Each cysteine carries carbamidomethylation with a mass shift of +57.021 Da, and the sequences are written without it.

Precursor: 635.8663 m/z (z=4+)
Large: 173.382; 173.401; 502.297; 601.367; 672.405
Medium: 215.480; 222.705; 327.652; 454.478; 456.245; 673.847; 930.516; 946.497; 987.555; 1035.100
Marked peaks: 502.297 is y4 | 601.367 is y5 | 672.405 is y6 | 456.245 is b5
Possible sequences:
1. AALEAILSSYRPELIQLAVLVDR 60%
2. none of these 40%
Precursor neutral mass: 2539.436 Da

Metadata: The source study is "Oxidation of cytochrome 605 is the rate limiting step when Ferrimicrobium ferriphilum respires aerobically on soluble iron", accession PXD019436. The analysed material came from Ferrimicrobium acidiphilum DSM 19497. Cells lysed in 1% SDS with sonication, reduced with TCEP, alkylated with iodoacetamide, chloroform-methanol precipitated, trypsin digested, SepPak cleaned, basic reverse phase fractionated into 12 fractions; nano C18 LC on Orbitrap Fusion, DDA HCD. Conditions of this sample: run type: fraction series; strain: DSM 19497; material: cells; fraction: basic reverse phase fraction 06. Digestion: trypsin. Spectra were acquired by HCD fragmentation; the instrument was Orbitrap Fusion.